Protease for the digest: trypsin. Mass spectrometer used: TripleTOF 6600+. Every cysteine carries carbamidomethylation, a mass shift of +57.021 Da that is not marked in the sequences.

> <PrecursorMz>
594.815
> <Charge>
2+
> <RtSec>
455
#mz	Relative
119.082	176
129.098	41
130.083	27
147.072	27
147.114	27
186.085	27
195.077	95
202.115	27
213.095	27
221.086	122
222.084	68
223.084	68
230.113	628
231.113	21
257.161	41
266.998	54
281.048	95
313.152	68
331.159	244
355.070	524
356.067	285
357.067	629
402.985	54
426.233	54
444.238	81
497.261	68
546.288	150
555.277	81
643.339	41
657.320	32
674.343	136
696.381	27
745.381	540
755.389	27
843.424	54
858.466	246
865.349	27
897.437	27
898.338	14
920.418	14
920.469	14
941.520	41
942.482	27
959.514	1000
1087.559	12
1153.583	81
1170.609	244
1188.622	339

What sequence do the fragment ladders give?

Converting the precursor at m/z 594.815 (2+) to neutral mass gives 1187.615 Da.

We read the y series from the C-terminus, starting from water plus a proton (19.018):
y1 147.114: +128.096 = K
y? 546.288: +399.174 = a gap that this step does not resolve
y? 674.343: +128.055 = Q
y? 745.381: +71.038 = A
y? 858.466: +113.085 = L/I
y? 959.514: +101.048 = T
y? 1087.559: +128.045 = Q
Remaining mass between the last y ion and MH+: 101.06 = T

Beginning at a proton (1.007), read the b ions from the N-terminus:
b2 230.113: +229.106 = a gap that may be Q + T (this step gives no order)
b3 331.159: +101.046 = T
b4 444.238: +113.079 = L/I
b6 643.339: +199.101 = a gap that may be A + Q (this step gives no order)
b8 843.424: +200.085 = a gap that may be A + E (this step gives no order)
How far from the last b ion to MH+ minus water? 327.19 = a gap that this step does not resolve

Given the precursor mass, the b ion at 843.424 and the y ion at 147.114 break bonds that are 199.09 apart: a gap that may be A + Q (this step gives no order)

Putting the steps together: TQTLAQ[gap 200.085][gap 199.09]K. This is not a full sequence. L stands for leucine or isoleucine, which have the same mass.

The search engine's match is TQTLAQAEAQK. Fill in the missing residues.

AE accounts for the 200.085 gap (calc. 200.080).
AQ accounts for the 199.09 gap (calc. 199.096).
Its calculated mass is 1187.615 Da, and the precursor gives 1187.615.

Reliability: confident, 99%
Annotated peaks: [(147.114, "y1"), (202.115, "a2"), (230.113, "b2"), (257.161, "y2-H2O"), (313.152, "b3-H2O"), (331.159, "b3"), (426.233, "b4-H2O"), (444.238, "b4"), (546.288, "y5"), (643.339, "b6"), (657.320, "y6-NH3"), (674.343, "y6"), (745.381, "y7"), (843.424, "b8"), (858.466, "y8"), (897.437, "b9-NH3"), (941.520, "y9-H2O"), (942.482, "y9-NH3"), (959.514, "y9"), (1087.559, "y10"), (1188.622, "precursor")]